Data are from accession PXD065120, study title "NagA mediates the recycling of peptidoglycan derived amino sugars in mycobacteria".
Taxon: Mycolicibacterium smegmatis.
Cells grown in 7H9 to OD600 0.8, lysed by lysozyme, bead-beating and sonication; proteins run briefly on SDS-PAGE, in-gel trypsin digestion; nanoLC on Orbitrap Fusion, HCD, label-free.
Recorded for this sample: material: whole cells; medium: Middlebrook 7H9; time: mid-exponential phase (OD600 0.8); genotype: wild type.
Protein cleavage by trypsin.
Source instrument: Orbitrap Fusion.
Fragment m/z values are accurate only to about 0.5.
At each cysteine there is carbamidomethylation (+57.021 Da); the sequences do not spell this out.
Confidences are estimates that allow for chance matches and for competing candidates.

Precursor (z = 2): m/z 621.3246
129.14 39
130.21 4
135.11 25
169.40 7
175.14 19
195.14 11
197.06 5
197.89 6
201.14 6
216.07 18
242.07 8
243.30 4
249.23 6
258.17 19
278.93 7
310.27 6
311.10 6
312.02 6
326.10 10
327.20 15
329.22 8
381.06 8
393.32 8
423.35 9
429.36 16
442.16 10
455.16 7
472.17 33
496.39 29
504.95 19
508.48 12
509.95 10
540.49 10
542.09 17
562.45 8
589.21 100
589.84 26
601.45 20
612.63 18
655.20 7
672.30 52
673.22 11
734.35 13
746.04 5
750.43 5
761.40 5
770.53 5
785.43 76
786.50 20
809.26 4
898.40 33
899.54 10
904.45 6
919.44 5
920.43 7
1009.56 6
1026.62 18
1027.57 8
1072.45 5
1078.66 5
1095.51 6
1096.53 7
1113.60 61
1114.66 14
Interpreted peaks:
m/z 175.14: y1
m/z 472.17: y3
m/z 601.45: y4
m/z 672.30: y5
m/z 785.43: y6
m/z 393.32: y6(2+)
m/z 898.40: y7
m/z 1026.62: y8
m/z 1113.60: y9
m/z 216.07: b2
m/z 770.53: b7
m/z 455.16: y3-NH3
m/z 655.20: y5-NH3
m/z 1009.56: y8-NH3
m/z 504.95: y8-H2O(2+)
m/z 1095.51: y9-H2O
m/z 1096.53: y9-NH3
m/z 326.10: b3-H2O
m/z 327.20: b3-NH3
m/z 429.36: a4
m/z 612.63: p-H2O(2+)
m/z 673.22: y5+i
m/z 786.50: y6+i
m/z 899.54: y7+i
m/z 1027.57: y8+i
m/z 1114.66: y9+i
First choice: KSQILAEHCR (0.99)
Mods: only the fixed ones | Chemical formula: C51H88N18O16S | Calculated mass: 1240.6346 Da | Precursor mass error: +0.0 ppm | Backbone bonds with an ion: 8 of 9 | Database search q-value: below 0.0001 | Residues the ladder does not order: H8-C9